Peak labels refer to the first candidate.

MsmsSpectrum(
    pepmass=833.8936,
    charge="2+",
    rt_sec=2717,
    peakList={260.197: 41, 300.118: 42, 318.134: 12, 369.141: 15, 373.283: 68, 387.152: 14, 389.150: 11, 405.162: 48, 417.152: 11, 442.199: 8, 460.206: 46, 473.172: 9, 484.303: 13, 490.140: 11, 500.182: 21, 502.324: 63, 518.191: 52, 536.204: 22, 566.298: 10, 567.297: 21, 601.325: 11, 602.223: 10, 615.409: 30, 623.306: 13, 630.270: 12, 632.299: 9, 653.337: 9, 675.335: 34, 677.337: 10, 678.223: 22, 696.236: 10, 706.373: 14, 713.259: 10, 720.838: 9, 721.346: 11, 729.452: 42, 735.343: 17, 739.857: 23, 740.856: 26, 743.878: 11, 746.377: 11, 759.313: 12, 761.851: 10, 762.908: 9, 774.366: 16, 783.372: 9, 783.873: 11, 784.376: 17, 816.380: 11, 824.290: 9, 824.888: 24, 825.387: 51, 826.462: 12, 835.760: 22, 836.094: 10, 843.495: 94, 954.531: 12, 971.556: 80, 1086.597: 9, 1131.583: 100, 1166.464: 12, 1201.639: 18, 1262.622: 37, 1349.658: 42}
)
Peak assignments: [(1131.58, "y9"), (843.50, "y7"), (971.56, "y8"), (373.28, "y3"), (502.32, "y4"), (518.19, "b5-H2O"), (825.39, "p-NH3^2+"), (405.16, "b4"), (1349.66, "y11"), (729.45, "y6"), (300.12, "b3-H2O"), (260.20, "y2"), (1262.62, "y10"), (675.34, "y11^2+"), (615.41, "y5"), (824.89, "p-H2O^2+"), (739.86, "y12^2+"), (678.22, "b6-H2O"), (536.20, "b5"), (784.38, "y13^2+ M+2"), (774.37, "y13-H2O^2+"), (387.15, "b4-H2O"), (623.31, "y10-NH3^2+"), (318.13, "b3"), (826.46, "y7-NH3"), (954.53, "y8-NH3"), (783.87, "y13^2+ M+1"), (566.30, "y9^2+"), (696.24, "b6"), (783.37, "y13^2+"), (824.29, "b7")]
Best hit: TSESMC(+57.02)QNNLEILK
Match probability: 99%
Other candidates: none close
Formula: C67H115N19O26S2
Intensity explained: 70%
Bonds covered: 12 of 13
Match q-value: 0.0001
Residues whose order the peaks leave open: L13-K14

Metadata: Sample from Adineta vaga. Sample conditions: material: whole animal soluble protein extract. Proteins were subjected to digestion with trypsin. The peptides were measured on timsTOF Pro.